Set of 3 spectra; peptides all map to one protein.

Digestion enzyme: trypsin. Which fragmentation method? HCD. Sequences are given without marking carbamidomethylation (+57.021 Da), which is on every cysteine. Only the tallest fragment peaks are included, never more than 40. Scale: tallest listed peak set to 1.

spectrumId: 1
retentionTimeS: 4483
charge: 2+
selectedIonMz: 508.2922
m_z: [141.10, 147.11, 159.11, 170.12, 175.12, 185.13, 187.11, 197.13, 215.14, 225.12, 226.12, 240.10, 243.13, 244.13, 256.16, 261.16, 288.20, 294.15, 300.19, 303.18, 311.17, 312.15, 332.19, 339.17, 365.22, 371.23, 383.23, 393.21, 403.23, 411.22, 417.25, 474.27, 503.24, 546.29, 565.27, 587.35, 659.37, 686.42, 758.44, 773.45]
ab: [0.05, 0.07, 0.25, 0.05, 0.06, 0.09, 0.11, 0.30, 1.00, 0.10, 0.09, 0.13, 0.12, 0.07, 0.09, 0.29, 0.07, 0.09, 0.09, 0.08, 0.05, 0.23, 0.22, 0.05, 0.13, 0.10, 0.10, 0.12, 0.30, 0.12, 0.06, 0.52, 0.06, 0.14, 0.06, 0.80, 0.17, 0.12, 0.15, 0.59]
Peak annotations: y(1) at 147.11; internal SV-CO at 159.11; internal LA at 185.13; internal SV at 187.11; a(2) at 215.14; b(2)-H2O at 225.12; b(2) at 243.13; y(2)-NH3 at 244.13; internal LAA at 256.16; y(2) at 261.16; internal ISV at 300.19; b(3)-H2O at 312.15; y(3) at 332.19; internal SVLA at 371.23; y(4) at 403.23; b(4)-H2O at 411.22; y(5) at 474.27; y(6) at 587.35; y(7) at 686.42; y(8) at 773.45
ID: EISVLAAANK - high

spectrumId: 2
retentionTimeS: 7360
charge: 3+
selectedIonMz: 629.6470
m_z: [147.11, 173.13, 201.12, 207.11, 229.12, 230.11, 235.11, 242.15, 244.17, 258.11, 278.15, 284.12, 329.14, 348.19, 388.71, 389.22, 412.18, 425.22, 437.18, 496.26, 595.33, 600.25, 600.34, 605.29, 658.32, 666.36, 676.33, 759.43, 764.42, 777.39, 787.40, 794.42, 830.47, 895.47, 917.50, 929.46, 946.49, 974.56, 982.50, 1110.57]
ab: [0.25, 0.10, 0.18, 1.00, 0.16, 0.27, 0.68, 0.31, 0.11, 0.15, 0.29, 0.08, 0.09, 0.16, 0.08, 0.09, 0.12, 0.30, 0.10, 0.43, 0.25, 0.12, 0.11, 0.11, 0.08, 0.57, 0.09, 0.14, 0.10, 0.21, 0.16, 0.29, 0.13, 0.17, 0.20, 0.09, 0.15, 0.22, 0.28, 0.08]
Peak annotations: y(1) at 147.11; a(2) at 207.11; internal TQ at 230.11; b(2) at 235.11; internal IQ at 242.15; internal QE at 258.11; y(2) at 278.15; internal QEA at 329.14; b(3) at 348.19; internal FIQ at 389.22; y(3) at 425.22; y(4) at 496.26; y(5) at 595.33; b(5) at 605.29; b(6)-H2O at 658.32; y(6) at 666.36; b(6) at 676.33; y(7)-NH3 at 777.39; y(7) at 794.42; y(8) at 895.47; y(9) at 982.50; y(10) at 1110.57
ID: SFIQEATQSTQAVAFMK - high

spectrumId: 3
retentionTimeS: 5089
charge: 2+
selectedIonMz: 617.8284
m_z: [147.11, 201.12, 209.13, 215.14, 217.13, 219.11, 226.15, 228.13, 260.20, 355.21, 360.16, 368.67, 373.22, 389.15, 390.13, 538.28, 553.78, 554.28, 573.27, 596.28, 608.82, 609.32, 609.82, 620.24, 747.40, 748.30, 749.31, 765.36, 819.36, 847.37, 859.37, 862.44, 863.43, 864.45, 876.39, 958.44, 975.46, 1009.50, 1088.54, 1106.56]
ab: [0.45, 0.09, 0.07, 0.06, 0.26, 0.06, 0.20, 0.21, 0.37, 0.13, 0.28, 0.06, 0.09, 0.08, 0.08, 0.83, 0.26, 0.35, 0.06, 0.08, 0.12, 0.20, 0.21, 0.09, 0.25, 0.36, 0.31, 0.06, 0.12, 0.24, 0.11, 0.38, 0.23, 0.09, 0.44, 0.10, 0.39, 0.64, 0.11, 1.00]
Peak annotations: y(1) at 147.11; b(2)-NH3 at 209.13; b(2) at 226.15; internal QV at 228.13; y(2) at 260.20; b(3)-H2O at 355.21; internal PFD at 360.16; b(3) at 373.22; internal MEQ at 389.15; y(9)++ at 553.78; y(9)++ M+1 at 554.28; prec-H2O++ at 608.82; internal PFDME at 620.24; y(6) at 747.40; internal PFDMEQ at 748.30; b(7)-NH3 at 859.37; b(7) at 876.39; b(8)-NH3 at 958.44; b(8) at 975.46; y(8) at 1009.50; b(9) at 1088.54; y(9) at 1106.56
ID: KPFDMEQVLK - high

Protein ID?
Response regulator (B9G79_07200, A0A1Z3N7B3, Bdellovibrio bacteriovorus).

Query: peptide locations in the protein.
SFIQEATQSTQAVAFMK (94-110), KPFDMEQVLK (111-120), EISVLAAANK (613-622).

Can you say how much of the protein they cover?
Of the 642 residues in the protein, the peptides cover 37, or 6%.